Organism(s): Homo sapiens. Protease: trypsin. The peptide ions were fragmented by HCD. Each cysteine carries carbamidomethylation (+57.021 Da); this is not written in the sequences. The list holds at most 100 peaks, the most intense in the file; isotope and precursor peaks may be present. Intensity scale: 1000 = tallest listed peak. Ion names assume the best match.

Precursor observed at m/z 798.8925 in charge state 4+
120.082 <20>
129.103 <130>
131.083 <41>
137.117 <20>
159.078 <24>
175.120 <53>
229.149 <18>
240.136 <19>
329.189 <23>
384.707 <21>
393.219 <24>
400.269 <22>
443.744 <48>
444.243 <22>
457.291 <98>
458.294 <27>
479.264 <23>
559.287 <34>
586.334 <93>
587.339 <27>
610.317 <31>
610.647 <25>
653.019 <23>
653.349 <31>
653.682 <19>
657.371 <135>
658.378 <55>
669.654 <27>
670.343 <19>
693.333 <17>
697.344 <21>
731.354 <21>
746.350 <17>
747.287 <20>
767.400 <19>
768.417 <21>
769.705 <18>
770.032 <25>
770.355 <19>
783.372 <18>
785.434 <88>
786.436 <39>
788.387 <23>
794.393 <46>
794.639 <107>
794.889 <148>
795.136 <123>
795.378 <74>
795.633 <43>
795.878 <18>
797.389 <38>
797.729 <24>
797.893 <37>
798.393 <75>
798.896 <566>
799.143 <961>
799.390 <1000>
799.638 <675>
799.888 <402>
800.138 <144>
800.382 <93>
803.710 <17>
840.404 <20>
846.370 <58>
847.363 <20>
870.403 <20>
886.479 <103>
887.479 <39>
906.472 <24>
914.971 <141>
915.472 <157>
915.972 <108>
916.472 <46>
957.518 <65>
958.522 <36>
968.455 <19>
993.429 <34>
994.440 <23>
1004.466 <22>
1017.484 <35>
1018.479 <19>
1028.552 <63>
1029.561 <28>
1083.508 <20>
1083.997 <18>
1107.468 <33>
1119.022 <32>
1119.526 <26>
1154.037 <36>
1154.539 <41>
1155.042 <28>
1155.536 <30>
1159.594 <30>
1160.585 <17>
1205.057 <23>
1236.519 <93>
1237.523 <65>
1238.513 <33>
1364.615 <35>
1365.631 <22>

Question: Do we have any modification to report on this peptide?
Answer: Modifications to report: none.

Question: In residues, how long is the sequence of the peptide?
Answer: It has 29 residues.

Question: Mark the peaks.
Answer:
mz,ion
175.120,y1 +R
400.269,y3 +PK
457.291,y4 +G
229.149,y4²⁺
586.334,y5 +E
657.371,y6 +A
329.189,y6²⁺
785.434,y7 +Q
393.219,y7²⁺
886.479,y8 +T
443.744,y8²⁺
957.518,y9 +A
479.264,y9²⁺
1028.552,y10 +A
1159.594,y11 +M
914.971,y17²⁺
610.317,y17³⁺
653.019,y18³⁺ +K
906.472,y24³⁺
159.078,b2 +SA
747.287,b7
846.370,b8 +V
993.429,b9 +F
1107.468,b10 +N
1236.519,b11 +E
1364.615,b12 +K
1017.484,b18²⁺
1154.037,b21²⁺ +MAA
769.705,b21³⁺
768.417,y7-NH3
384.707,y7-NH3²⁺
131.083,a2
794.393,precursor-H2O⁴⁺
794.639,precursor-NH3⁴⁺
798.896,precursor⁴⁺
670.343,PSKEEV internal
120.082,imm. F
444.243,y8²⁺ 13C
458.294,y4 13C
587.339,y5 13C
610.647,y17³⁺ 13C
653.349,y18³⁺ 13C
653.682,y18³⁺ 13C2
658.378,y6 13C
786.436,y7 13C
794.889,precursor-NH3⁴⁺ 13C
795.136,precursor-NH3⁴⁺ 13C2
799.143,precursor⁴⁺ 13C
799.390,precursor⁴⁺ 13C2
799.638,precursor⁴⁺ 13C3
887.479,y8 13C
915.472,y17²⁺ 13C
915.972,y17²⁺ 13C2
916.472,y17²⁺ 13C3
958.522,y9 13C
994.440,b9 13C
1029.561,y10 13C
1154.539,b21²⁺ 13C
1155.042,b21²⁺ 13C2
1155.536,b21²⁺ 13C3
1237.523,b11 13C

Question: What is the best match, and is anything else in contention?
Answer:
* SADSDRDVFNEKPSKEEVMAATQAEGPKR (secure, 99%)

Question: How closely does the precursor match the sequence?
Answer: By calculation the m/z is 798.8861, which means an error of +8.0 ppm.

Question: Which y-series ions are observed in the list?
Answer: y1, y3, y4, y5, y6, y7, y8, y9, y10, y11, y17, y18 and y24.

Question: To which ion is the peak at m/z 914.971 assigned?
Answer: m/z: 914.971 | Ion: y17²⁺ | Description: the last 17 residues (PSKEEVMAATQAEGPKR), charge 2+

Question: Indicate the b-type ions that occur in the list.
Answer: b2, b7, b8, b9, b10, b11, b12, b18 and b21.